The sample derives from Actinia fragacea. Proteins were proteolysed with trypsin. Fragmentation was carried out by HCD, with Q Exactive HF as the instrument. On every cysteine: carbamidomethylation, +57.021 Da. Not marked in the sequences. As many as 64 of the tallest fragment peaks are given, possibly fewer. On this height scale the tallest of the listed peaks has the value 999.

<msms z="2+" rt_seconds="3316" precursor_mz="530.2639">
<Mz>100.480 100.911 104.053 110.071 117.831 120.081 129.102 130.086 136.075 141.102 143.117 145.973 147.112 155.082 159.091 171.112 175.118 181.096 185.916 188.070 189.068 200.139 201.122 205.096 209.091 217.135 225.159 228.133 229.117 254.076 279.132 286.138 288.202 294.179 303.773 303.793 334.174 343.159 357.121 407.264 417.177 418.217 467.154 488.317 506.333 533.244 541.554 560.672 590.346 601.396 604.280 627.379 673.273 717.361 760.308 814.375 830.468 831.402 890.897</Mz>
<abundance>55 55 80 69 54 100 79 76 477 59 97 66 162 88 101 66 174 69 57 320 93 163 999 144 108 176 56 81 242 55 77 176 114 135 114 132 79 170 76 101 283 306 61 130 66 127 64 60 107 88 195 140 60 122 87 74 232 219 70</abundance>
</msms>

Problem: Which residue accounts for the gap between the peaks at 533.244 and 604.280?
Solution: A difference of 71.036 is observed; it matches alanine (A), residue mass 71.037.

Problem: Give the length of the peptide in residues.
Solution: The peptide is 9 residues long.

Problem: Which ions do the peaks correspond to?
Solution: 159.09 immonium W | 175.12 y1 | 201.12 a2 | 229.12 b2 | 343.16 b3 | 418.22 y3 | 533.24 y4 | 604.28 y5 | 717.36 y6 | 814.38 y7-NH3 | 831.40 y7

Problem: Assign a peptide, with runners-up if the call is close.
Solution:
1. DINLADWGR (99%)

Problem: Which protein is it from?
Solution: Adenosylhomocysteinase (LOC116299112, A0A6P8I4X0, Actinia tenebrosa), residues 13 to 21.

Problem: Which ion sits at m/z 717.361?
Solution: The m/z 717.361 peak is y6, meaning the last 6 residues (LADWGR), charge 1+.

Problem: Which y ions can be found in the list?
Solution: y1, y3, y4, y5, y6 and y7.

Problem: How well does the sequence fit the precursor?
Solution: Using the theoretical m/z of 530.2645, one obtains an error of -1.2 ppm.